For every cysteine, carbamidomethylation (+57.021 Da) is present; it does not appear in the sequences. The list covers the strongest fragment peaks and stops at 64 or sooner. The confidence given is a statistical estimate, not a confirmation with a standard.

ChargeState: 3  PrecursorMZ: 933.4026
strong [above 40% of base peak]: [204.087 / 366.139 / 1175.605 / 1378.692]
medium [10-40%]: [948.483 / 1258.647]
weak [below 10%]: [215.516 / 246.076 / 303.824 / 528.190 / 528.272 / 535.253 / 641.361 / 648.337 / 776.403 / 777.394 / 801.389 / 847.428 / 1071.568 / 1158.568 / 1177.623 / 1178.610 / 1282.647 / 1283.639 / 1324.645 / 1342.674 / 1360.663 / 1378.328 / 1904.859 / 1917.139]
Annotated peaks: {"y4": 535.253, "y5 +I": 648.337, "y6 +Q": 776.403, "y7 +A": 847.428, "y8 +T": 948.483, "b5": 528.272, "b6 +I": 641.361, "b7 +C": 801.389, "oxonium HexNAc": 204.087, "oxonium HexHexNAc": 366.139, "oxonium Hex2HexNAc": 528.190, "Y0": 1175.605, "Y1": 1378.692}
Call: N(+1622.58)ITAQICIDK 0.90
Modifications: an N-glycan of composition HexNAc4Hex5 on N1
Formula: C111H188N18O62S
Precursor error: +1.0 ppm
Intensity explained: 83%
Protein: Collagen alpha-1(VI) chain (Col6a1, Q04857)
Taxon: Mus musculus

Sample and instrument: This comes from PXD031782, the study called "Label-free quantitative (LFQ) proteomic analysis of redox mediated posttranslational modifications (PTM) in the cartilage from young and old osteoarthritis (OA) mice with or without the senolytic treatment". Source species: Mus musculus. Sample conditions: strain: C57BL/6; material: knee joint cartilage; health: osteoarthritis (anterior cruciate ligament transection). Digestion protease: trypsin. Instrument: Q Exactive HF.